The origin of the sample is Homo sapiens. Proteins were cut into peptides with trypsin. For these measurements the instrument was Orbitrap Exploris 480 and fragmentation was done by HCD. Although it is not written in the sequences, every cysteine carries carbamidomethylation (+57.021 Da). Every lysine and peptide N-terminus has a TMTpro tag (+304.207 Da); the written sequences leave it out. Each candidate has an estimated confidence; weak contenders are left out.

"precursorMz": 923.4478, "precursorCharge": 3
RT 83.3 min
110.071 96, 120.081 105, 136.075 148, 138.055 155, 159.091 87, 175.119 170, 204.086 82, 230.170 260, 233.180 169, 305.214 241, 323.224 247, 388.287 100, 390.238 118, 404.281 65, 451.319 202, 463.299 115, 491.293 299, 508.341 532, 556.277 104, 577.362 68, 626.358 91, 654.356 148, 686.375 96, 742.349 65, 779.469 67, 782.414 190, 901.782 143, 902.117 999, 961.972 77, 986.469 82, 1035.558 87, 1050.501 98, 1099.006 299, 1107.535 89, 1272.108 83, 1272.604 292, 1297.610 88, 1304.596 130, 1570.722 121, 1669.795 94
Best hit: WYQM(+15.99)GIVSWGEGCDRDGK
Confidence: 99%
Also possible: none
Error: -4.6 ppm | Intensity explained: 58% | Backbone bonds with an ion: 12 of 17 | Order taken from the database: M4-G5, G10-E11, G12-D14, R15-D16
Fragment ions:
imm Y: 136.075
imm W: 159.091
cleaved tag: 305.214
y4^2: 390.238
y1: 451.319
a1: 463.299
b1: 491.293
y2: 508.341
y7^2: 556.277
a2: 626.358
b2: 654.356
y10^2: 742.349
y4: 779.469
b3: 782.414
precursor-CH4SO^3: 902.117
b5: 986.469
b6-CH4SO: 1035.558
y9: 1297.610
y11: 1570.722
y12: 1669.795